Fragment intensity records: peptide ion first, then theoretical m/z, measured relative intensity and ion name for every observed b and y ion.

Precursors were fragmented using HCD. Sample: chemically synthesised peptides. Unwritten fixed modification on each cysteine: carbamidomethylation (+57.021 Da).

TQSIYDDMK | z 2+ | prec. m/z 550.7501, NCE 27
147.113, 4 = y1
230.114, 46 = b2
278.153, 16 = y2
317.146, 8 = b3
393.180, 5 = y3
500.226, 2 = y8 2+
508.207, 6 = y4
671.271, 23 = y5
784.355, 14 = y6
871.387, 100 = y7

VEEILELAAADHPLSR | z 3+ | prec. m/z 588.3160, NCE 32
175.119, 5 = y1
229.118, 100 = b2
262.151, 7 = y2
305.177, 7 = y5 2+
358.161, 61 = b3
362.690, 5 = y6 2+
375.235, 4 = y3
398.209, 8 = y7 2+
433.728, 28 = y8 2+
469.246, 44 = y9 2+
471.245, 10 = b4
472.288, 64 = y4
525.788, 53 = y10 2+
590.309, 46 = y11 2+
609.347, 89 = y5
646.852, 65 = y12 2+
703.394, 18 = y13 2+
713.372, 2 = b6
724.374, 30 = y6
767.915, 27 = y14 2+
795.411, 49 = y7
832.436, 11 = y15 2+
866.448, 74 = y8
937.485, 81 = y9
1050.569, 42 = y10
1179.612, 24 = y11
1292.696, 11 = y12

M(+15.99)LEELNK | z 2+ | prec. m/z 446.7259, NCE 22
147.113, 11 = y1
261.127, 30 = b2
261.156, 16 = y2
374.240, 12 = y3
390.169, 12 = b3
503.282, 25 = y4
519.212, 9 = b4
632.325, 100 = y5
745.409, 23 = y6
746.339, 2 = b6

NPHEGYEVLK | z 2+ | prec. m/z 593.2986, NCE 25
147.113, 2 = y1
260.197, 1 = y2
487.751, 100 = y8 2+
536.277, 6 = y9 2+
708.393, 3 = y6
837.435, 3 = y7
974.494, 3 = y8

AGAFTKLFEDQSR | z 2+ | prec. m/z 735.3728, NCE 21
175.119, 8 = y1
200.103, 6 = b3
262.151, 6 = y2
347.171, 8 = b4
390.210, 72 = y3
448.219, 28 = b5
505.237, 44 = y4
562.291, 28 = y9 2+
576.314, 28 = b6
634.279, 36 = y5
635.825, 25 = y10 2+
671.344, 25 = y11 2+
689.398, 75 = b7
699.854, 8 = y12 2+
781.348, 89 = y6
836.466, 31 = b8
894.432, 100 = y7
965.509, 31 = b9
1022.527, 39 = y8
1080.536, 61 = b10
1123.574, 28 = y9

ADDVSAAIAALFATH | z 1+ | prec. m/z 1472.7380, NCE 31
156.077, 50 = y1
257.124, 43 = y2
302.098, 13 = b3
328.162, 40 = y3
401.167, 8 = b4
475.230, 72 = y4
488.199, 12 = b5
559.236, 49 = b6
588.314, 62 = y5
630.273, 100 = b7
659.351, 57 = y6
730.388, 68 = y7
743.357, 72 = b8
814.394, 86 = b9
843.472, 22 = y8
885.431, 90 = b10
914.509, 17 = y9
985.547, 7 = y10
998.515, 31 = b11
1072.579, 10 = y11
1145.584, 11 = b12
1171.647, 10 = y12
1216.621, 4 = b13
1286.674, 8 = y13

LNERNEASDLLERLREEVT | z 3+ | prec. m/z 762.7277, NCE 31
120.066, 11 = y1
219.134, 3 = y2
228.134, 5 = b2
451.756, 16 = y7 2+
513.278, 3 = b4
515.233, 6 = b9 2+
629.362, 100 = y10 2+
746.404, 6 = y6
756.363, 6 = b6
765.910, 11 = y13 2+
770.889, 5 = b13 2+
827.431, 4 = b14 2+
887.453, 10 = y15 2+
1029.460, 41 = b9
1084.059, 4 = b18 2+

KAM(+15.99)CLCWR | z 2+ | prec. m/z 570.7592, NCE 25
175.119, 19 = y1
200.139, 19 = b2
347.175, 10 = b3
361.198, 11 = y2
471.193, 22 = y6 2+
506.712, 20 = y7 2+
507.205, 8 = b4
521.229, 30 = y3
620.289, 8 = b5
634.313, 17 = y4
780.320, 11 = b6
794.344, 43 = y5
941.379, 53 = y6
966.399, 11 = b7
1012.416, 100 = y7